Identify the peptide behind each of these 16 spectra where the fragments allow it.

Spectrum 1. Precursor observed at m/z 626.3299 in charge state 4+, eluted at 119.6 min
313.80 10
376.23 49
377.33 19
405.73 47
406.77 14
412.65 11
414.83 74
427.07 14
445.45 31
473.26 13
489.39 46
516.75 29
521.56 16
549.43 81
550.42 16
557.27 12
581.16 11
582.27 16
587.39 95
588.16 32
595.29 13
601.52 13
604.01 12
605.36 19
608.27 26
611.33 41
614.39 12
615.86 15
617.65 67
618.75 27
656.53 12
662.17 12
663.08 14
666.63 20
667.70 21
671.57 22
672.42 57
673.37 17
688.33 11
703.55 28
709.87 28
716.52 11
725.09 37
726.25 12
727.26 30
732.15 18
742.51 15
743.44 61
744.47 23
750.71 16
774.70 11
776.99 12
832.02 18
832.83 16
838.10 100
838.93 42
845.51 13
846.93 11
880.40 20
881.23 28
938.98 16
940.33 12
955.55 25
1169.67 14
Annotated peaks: y3++ = 313.80; y1 = 376.23; y4++ = 414.83; y9+++ = 445.45; y2 = 489.39; y7++ = 549.43; y13+++ = 587.39; y14+++ = 611.33; y9++ = 667.70; b4 = 672.42; b4 isotope = 673.37; b11++ = 703.55; y10++ = 725.09; b12++ = 732.15; b5 = 743.44; b5 isotope = 744.47; y11++ = 774.70; y12++ = 832.02; b14++ = 838.10; y13++ = 880.40; b15++ = 938.98; b7 = 955.55; b9 = 1169.67
Possible peptides:
  [TMT6plex]-VDIDAPDVDVHGPDW[Oxidation]HLK[TMT6plex] 65%
  [TMT6plex]-VDIDAPDVDVHGP[Oxidation]DWHLK[TMT6plex] 5%
  anything else 30%
The site of the modification is ambiguous.

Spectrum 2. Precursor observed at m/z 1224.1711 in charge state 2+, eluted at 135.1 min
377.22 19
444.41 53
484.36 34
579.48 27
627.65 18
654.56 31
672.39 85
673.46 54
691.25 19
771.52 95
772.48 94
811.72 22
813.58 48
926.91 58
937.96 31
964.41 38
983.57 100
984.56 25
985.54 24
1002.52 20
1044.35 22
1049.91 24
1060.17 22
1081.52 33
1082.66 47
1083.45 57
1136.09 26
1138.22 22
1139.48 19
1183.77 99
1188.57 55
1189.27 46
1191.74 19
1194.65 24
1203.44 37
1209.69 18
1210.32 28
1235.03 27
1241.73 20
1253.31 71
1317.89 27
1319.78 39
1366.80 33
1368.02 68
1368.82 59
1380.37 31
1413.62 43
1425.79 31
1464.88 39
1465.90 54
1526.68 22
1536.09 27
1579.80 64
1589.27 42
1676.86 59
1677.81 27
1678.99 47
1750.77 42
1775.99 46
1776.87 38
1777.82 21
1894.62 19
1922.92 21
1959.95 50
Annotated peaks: b2 = 444.41; b4 = 672.39; b5 = 771.52; b7 = 983.57; b7 isotope = 984.56; y16++ = 1002.52; y17++ = 1060.17; y7 = 1081.52; b8 = 1082.66; y8-H2O = 1191.74; y8 = 1209.69; b11 = 1366.80; y11 = 1464.88; y12 = 1579.80; y13 = 1676.86; y13 isotope = 1677.81; y14 = 1775.99; y14 isotope = 1776.87
Possible peptides:
  [TMT6plex]-VDIDVPDVGVQGPDWHLK[TMT6plex] 99%
Residues whose order the peaks leave open: I3-D4, G9-V10, G12-K18

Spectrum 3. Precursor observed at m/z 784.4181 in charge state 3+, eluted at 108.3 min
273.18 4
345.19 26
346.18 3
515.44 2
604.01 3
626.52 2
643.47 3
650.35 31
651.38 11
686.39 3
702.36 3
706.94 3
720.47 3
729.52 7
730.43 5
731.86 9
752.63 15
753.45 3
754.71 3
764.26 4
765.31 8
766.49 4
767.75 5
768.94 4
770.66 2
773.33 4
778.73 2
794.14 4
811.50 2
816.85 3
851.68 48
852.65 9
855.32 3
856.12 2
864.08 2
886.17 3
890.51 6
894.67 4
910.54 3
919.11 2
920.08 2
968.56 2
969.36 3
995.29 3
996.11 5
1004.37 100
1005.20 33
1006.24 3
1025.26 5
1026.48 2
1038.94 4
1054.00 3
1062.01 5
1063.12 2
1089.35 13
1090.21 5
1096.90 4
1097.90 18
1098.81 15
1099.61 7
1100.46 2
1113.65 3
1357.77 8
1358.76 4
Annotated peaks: b1 = 345.19; b3 = 515.44; b4 = 643.47; y5 = 650.35; y5 isotope = 651.38; b9++ = 729.52; y10++ = 731.86; y6 = 765.31; y6 isotope = 766.49; b10++ = 794.14; y11++ = 811.50; b11++ = 851.68; b6 = 890.51; y13++ = 919.11; b13++ = 968.56; y15++ = 1004.37; b14++ = 1025.26; b15++ = 1089.35
Possible peptides:
  [TMT6plex]-N[Deamidated]GLQSC[Carbamidomethyl]PIK[TMT6plex]EDSFLQR 98%
Residues whose order the peaks leave open: G2-L3, P7-K9, S12-F13

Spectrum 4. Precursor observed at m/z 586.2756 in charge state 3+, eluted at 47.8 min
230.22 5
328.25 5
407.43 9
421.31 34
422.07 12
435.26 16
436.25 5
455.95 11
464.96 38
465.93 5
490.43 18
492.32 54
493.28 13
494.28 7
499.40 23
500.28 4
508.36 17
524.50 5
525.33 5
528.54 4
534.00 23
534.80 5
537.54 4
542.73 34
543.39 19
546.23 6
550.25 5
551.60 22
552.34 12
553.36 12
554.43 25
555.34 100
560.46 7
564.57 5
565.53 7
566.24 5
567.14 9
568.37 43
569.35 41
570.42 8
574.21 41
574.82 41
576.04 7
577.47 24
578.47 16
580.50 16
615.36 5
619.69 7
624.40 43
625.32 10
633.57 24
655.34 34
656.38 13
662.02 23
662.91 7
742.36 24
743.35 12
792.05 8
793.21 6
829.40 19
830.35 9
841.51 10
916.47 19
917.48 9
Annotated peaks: b7++ = 421.31; y3 = 435.26; y3 isotope = 436.25; b8-H2O++ = 455.95; b8++ = 464.96; y4 = 492.32; b9-H2O++ = 499.40; b9++ = 508.36; b10-H2O++ or y10-H2O++ = 542.73; b4-H2O = 550.25; y10++ or b10++ = 551.60; b4 = 568.37; precursor-H2O+++ = 580.50; b11++ = 633.57; y5 or b5 = 655.34; b12++ = 662.02; y6 = 742.36; y6 isotope = 743.35; b14++ = 792.05; y7 = 829.40; y7 isotope = 830.35; b7 = 841.51; y8 = 916.47; y8 isotope = 917.48
Possible peptides:
  [TMT6plex]-HGSGSGQ[Deamidated]SSSYGPYR 90%
Residues whose order the peaks leave open: H1-G4, S5-Q7, S10-Y11, P13-Y14

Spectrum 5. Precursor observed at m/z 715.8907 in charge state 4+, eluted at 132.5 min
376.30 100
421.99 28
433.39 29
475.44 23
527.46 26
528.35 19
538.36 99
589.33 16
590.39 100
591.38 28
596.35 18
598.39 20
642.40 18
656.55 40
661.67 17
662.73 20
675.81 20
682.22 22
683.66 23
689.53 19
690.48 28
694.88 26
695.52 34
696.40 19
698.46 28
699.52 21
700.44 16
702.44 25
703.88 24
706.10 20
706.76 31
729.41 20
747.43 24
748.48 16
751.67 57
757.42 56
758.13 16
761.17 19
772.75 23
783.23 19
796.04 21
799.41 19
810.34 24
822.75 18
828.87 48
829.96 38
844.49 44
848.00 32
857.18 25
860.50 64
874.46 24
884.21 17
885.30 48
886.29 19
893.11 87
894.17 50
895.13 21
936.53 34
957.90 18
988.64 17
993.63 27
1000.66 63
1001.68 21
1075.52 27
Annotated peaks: y1 = 376.30; y2 = 475.44; y3 = 590.39; y3 isotope = 591.38; b4-H2O = 642.40; y4 = 689.53; b5-H2O = 729.41; b5 = 747.43; y14++ or b14++ = 844.49; b6 = 860.50; y6 = 874.46; y15++ = 893.11; y16++ = 936.53; b7 = 988.64; b17++ = 993.63; y17++ = 1000.66; b8 = 1075.52
Possible peptides:
  [TMT6plex]-TTDLSIQSPSADLEVQAGQVDVK[TMT6plex] selected as M+1 90%
Residues whose order the peaks leave open: T1-S5, P9-A17, G18-Q19

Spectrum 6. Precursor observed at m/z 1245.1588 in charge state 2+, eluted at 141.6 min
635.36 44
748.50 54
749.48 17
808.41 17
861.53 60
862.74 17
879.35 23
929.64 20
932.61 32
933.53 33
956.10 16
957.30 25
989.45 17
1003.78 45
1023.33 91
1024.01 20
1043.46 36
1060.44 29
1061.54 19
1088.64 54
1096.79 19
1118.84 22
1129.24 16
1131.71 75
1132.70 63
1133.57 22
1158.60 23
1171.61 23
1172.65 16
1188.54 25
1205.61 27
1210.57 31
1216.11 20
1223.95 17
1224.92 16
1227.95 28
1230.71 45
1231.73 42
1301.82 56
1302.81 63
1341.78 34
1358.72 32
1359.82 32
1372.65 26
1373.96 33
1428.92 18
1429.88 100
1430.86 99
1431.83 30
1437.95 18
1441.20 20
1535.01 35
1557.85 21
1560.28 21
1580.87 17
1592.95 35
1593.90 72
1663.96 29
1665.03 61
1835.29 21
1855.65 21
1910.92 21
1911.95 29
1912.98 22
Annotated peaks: y4 = 635.36; y5 = 748.50; y5 isotope = 749.48; b8-H2O = 808.41; y6 = 861.53; b9-H2O = 879.35; y7 = 932.61; y8 = 1003.78; b10-NH3 = 1043.46; b10 = 1060.44; b10 isotope = 1061.54; y9 = 1131.71; y9 isotope = 1132.70; b12-NH3 = 1171.61; b12-NH3 isotope = 1172.65; b12 = 1188.54; y10 = 1230.71; y10 isotope = 1231.73; y11 = 1301.82; b14 = 1358.72; b14 isotope = 1359.82; y13 = 1429.88; y13 isotope = 1430.86; b16 = 1557.85; y14 = 1592.95; y15 = 1663.96
Possible peptides:
  SINPDEAVAYGAAVQAAILSGDK[TMT6plex] 99%
Residues whose order the peaks leave open: S1-V8, G11-A12, S20-K23

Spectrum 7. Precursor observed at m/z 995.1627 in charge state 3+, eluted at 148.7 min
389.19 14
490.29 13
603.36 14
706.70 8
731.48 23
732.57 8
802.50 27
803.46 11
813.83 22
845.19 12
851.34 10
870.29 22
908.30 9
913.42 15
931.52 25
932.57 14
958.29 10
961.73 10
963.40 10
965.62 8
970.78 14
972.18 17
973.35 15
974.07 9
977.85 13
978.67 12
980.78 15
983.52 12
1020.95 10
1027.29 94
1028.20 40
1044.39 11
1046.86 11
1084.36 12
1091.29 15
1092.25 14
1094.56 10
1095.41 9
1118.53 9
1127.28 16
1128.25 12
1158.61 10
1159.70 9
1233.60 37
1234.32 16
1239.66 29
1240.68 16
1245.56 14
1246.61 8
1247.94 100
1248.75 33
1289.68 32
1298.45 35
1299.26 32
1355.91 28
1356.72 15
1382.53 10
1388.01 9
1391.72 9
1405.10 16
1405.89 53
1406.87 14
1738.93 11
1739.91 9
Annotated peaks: y3 = 389.19; y4 = 490.29; y5 = 603.36; y6 = 731.48; y6 isotope = 732.57; y7 = 802.50; y7 isotope = 803.46; b5 = 851.34; b12++ = 870.29; b13++ = 913.42; y8 = 931.52; y8 isotope = 932.57; b14-H2O++ = 961.73; b14++ = 970.78; b15++ = 1027.29; b17++ = 1127.28; y10 = 1158.61; y10 isotope = 1159.70; y11 = 1245.56; y11 isotope = 1246.61; b19++ = 1247.94; b20++ = 1298.45; b21++ = 1355.91; b22++ = 1405.10; b12 = 1738.93; b12 isotope = 1739.91
Possible peptides:
  [TMT6plex]-YC[Carbamidomethyl]GQLQ[Deamidated]M[Oxidation]IQEQISNLEAQITDVR 65%
  [TMT6plex]-YC[Carbamidomethyl]GQLQM[Oxidation]IQEQ[Deamidated]ISNLEAQITDVR 15%
  [TMT6plex]-YC[Carbamidomethyl]GQLQM[Oxidation]IQ[Deamidated]EQISNLEAQITDVR 10%
  [TMT6plex]-YC[Carbamidomethyl]GQ[Deamidated]LQM[Oxidation]IQEQISNLEAQITDVR 5%
The site of the modification is ambiguous.

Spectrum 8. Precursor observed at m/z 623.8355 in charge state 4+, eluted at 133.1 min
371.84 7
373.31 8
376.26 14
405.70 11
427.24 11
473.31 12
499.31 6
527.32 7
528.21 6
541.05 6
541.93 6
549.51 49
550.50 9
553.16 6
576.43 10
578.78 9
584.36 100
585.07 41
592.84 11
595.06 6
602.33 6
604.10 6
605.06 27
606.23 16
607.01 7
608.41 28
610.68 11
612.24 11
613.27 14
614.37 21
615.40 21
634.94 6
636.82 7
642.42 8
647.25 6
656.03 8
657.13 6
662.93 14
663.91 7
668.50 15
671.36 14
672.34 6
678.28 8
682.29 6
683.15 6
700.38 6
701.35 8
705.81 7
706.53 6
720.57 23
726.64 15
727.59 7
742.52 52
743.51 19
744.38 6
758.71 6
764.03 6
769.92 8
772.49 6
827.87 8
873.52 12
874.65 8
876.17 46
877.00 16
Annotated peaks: y1 = 376.26; y7++ = 549.51; y13+++ = 584.36; b9++ = 585.07; y3-H2O or y14+++ = 608.41; y9++ = 662.93; b4 = 671.36; b4 isotope = 672.34; y10++ = 720.57; b5 = 742.52; b5 isotope = 743.51; y11++ = 769.92; y12++ = 827.87; y13++ = 876.17
Possible peptides:
  [TMT6plex]-VDINAPDVDVQGPDW[Oxidation]HLK[TMT6plex] 35%
  [TMT6plex]-VDINAPDVDVQGPDWH[Oxidation]LK[TMT6plex] 20%
  [TMT6plex]-VDINAPDVDVQGP[Oxidation]DWHLK[TMT6plex] 15%
  anything else 30%
The site of the modification is ambiguous.

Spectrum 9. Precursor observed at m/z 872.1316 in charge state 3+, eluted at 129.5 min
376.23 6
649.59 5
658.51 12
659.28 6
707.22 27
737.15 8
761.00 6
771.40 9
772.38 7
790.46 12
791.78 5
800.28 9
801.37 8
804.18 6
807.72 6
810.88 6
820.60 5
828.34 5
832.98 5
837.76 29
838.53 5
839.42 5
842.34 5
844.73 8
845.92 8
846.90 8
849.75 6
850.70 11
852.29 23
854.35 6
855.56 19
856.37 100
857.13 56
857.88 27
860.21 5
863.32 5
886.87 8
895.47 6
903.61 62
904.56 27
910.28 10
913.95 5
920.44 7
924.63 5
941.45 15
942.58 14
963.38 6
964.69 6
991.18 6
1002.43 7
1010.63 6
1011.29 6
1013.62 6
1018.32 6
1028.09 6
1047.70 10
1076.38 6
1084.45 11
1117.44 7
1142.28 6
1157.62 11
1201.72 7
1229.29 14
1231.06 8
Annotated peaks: y1 = 376.23; b10++ = 707.22; y5 = 790.46; y13++ = 837.76; b13++ = 856.37; y6 = 903.61; y6 isotope = 904.56; b6 = 941.45; b16++ = 1028.09; y18++ = 1157.62
Possible peptides:
  [TMT6plex]-AYTNFDAERDALN[Deamidated]IETAIK[TMT6plex] 70%
  [TMT6plex]-AYTN[Deamidated]FDAERDALNIETAIK[TMT6plex] 15%
  anything else 15%
The site of the modification is ambiguous.

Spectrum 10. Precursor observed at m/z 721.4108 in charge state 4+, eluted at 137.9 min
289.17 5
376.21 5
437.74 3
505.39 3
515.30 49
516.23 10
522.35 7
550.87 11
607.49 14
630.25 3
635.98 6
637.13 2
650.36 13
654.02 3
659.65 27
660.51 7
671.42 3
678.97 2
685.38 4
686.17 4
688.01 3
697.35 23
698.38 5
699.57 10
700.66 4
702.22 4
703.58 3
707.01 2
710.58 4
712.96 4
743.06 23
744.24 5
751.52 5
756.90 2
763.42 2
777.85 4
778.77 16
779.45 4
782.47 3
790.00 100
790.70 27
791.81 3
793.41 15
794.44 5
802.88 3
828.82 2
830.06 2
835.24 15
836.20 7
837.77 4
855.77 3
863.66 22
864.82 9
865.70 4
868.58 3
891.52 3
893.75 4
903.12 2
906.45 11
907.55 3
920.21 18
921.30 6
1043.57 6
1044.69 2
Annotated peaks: y2 = 289.17; y4 = 515.30; y4 isotope = 516.23; b6++ = 550.87; b7++ or y10++ = 607.49; y5 = 630.25; b15+++ = 659.65; b16+++ = 697.35; y12++ = 699.57; b10++ = 743.06; y13++ = 756.90; b11++ = 778.77; b18+++ = 790.00; y6 = 793.41; y6 isotope = 794.44; b12++ or y15++ = 835.24; b13++ = 863.66; y16++ = 891.52; y7 = 906.45; y7 isotope = 907.55; b14++ = 920.21; y8 = 1043.57; y8 isotope = 1044.69
Possible peptides:
  [TMT6plex]-K[TMT6plex]GTELLLGVDALGLHIYDPENR selected as M+1 99%
Residues whose order the peaks leave open: K1-L6, L7-V9, L12-G13, P19-E20, N21-R22

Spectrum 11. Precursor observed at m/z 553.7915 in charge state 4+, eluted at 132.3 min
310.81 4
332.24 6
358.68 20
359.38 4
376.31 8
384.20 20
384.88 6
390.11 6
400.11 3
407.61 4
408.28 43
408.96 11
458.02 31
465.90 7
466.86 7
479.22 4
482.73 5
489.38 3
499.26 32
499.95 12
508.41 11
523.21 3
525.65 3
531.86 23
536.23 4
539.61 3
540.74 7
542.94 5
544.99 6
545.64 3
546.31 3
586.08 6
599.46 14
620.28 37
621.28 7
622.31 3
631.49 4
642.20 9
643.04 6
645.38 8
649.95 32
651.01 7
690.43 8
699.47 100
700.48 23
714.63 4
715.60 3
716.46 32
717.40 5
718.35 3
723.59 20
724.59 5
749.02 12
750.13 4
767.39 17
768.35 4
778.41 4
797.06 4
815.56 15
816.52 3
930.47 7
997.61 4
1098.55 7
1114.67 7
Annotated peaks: b5++ = 358.68; y6++ = 384.20; b6++ = 408.28; b7++ = 458.02; b8++ = 508.41; y10++ = 599.46; y5 = 620.28; y5 isotope = 621.28; b11++ = 642.20; b4 = 645.38; y11++ = 649.95; y12-H2O++ = 690.43; y12++ = 699.47; b5 = 716.46; b5 isotope = 717.40; b12++ = 723.59; y13++ = 749.02; y6 = 767.39; y6 isotope = 768.35; b13++ = 797.06; b6 = 815.56; b6 isotope = 816.52; y7 = 930.47; b8-H2O = 997.61; y9 = 1098.55; b9 = 1114.67
Possible peptides:
  [TMT6plex]-TVTNAVVTVPAYFN[Deamidated]DSQR 75%
  [TMT6plex]-TVTNAVVTVPAYFNDSQ[Deamidated]R 15%
The site of the modification is ambiguous.

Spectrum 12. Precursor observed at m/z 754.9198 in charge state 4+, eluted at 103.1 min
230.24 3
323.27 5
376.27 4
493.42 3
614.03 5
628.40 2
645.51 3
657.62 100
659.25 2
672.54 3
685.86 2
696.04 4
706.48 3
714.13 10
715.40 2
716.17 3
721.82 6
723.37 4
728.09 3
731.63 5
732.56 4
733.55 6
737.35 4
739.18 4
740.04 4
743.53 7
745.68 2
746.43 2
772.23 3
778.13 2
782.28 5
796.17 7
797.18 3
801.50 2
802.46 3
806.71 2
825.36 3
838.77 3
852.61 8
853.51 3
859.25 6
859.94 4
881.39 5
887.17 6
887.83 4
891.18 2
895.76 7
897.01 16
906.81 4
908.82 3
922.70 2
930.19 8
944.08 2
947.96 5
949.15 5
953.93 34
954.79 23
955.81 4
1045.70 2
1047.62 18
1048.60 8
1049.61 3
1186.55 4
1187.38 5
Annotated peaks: y1 = 376.27; y3 = 645.51; y11++ or y15+++ = 657.62; b4 = 672.54; y12++ = 714.13; b5 = 801.50; b11++ = 852.61; y21+++ = 897.01; b7 = 1047.62; b7 isotope = 1048.60
Possible peptides:
  [TMT6plex]-VITEEMN[Deamidated]GK[TMT6plex]EISPGSGPGEIRK[TMT6plex] 95%
Residues whose order the peaks leave open: I2-E4, M6-N7, G8-E10, S12-E19, I20-R21

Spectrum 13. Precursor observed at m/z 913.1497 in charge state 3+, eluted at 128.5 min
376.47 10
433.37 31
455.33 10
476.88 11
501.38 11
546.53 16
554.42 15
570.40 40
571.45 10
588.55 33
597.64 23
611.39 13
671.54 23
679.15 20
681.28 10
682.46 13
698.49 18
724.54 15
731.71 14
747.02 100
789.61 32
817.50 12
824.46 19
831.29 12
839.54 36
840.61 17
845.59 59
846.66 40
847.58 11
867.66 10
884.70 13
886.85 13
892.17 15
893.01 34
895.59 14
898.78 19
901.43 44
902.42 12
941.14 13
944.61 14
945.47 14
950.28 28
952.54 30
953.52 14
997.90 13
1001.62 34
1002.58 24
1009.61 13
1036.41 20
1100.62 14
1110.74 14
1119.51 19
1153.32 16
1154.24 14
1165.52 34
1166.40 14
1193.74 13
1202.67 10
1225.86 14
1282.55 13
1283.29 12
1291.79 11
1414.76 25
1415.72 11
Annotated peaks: no ion series assigned
Possible peptides: unassigned

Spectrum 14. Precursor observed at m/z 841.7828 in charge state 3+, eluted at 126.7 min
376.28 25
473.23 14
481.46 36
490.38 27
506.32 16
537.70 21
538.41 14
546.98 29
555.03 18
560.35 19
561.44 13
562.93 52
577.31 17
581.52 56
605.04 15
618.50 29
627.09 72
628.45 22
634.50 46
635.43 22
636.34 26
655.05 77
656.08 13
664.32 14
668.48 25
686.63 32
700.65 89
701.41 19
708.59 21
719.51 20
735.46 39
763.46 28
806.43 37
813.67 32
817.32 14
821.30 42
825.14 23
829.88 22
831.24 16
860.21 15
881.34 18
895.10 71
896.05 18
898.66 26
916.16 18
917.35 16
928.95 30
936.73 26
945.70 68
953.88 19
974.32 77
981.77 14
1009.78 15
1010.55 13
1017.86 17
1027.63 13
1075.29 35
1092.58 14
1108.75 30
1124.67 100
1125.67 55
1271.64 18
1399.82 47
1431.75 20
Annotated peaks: no ion series assigned
Possible peptides: no reliable match

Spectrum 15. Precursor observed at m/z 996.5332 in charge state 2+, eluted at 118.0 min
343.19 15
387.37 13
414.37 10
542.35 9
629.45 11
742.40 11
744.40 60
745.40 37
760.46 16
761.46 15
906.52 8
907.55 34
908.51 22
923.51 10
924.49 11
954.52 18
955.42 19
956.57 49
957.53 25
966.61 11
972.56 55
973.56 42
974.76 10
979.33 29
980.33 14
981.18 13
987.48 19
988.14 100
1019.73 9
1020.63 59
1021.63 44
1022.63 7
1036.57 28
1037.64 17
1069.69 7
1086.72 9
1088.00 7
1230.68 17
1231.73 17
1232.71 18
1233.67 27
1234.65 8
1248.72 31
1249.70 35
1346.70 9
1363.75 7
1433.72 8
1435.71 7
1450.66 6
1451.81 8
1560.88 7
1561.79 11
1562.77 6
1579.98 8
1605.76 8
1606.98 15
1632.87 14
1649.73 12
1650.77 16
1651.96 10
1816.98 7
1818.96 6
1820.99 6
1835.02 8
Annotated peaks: b1 = 343.19; y3 = 387.37; b2 = 414.37; b3 = 542.35; b4 = 629.45; b5 = 744.40; b5 isotope = 745.40; b6 = 907.55; b6 isotope = 908.51; y8-H2O = 954.52; y8 = 972.56; y8 isotope = 973.56; precursor-H2O++ = 987.48; b7 = 1020.63; b7 isotope = 1021.63; y10-H2O = 1230.68; y10 = 1248.72; y11-NH3 = 1346.70; y11 = 1363.75; y12-NH3 = 1433.72; y12 = 1450.66; y13-H2O = 1560.88; y13-NH3 = 1561.79; y13-NH3 isotope = 1562.77; b12 = 1605.76; y14-NH3 = 1632.87; y14 = 1649.73
Possible peptides:
  [TMT6plex]-IAQSDYIP[Oxidation]TQQDVLR 70%
  anything else 30%

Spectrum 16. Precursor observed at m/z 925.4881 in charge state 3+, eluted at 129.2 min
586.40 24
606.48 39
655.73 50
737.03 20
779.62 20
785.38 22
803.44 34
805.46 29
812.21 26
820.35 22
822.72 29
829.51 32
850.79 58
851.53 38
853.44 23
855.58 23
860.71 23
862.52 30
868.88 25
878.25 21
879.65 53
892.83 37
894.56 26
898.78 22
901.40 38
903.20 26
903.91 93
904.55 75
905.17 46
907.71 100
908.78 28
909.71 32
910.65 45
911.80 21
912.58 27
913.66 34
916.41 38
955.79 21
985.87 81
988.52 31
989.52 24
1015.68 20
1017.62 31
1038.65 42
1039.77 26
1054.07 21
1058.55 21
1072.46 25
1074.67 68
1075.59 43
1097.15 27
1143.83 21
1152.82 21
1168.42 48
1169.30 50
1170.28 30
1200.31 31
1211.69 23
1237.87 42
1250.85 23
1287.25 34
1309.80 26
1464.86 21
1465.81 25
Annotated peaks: no ion series assigned
Possible peptides: unknown

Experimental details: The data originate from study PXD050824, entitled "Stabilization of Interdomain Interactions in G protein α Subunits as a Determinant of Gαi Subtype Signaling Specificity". Sample origin: Homo sapiens. Proximity-labeling proteomics compared the interaction partners of the closely related G protein subunits Gαi1 and Gαi2 to explain why Gαi1 engages targets such as PDZ-RhoGEF more strongly. Labeled proteins were digested on bead, multiplexed with TMT 11-plex and fractionated, so each run mixes all conditions. Proteins were proteolysed with trypsin. Instrument: Orbitrap Fusion; fragmentation: CID. Fragment m/z values are accurate only to about 0.5.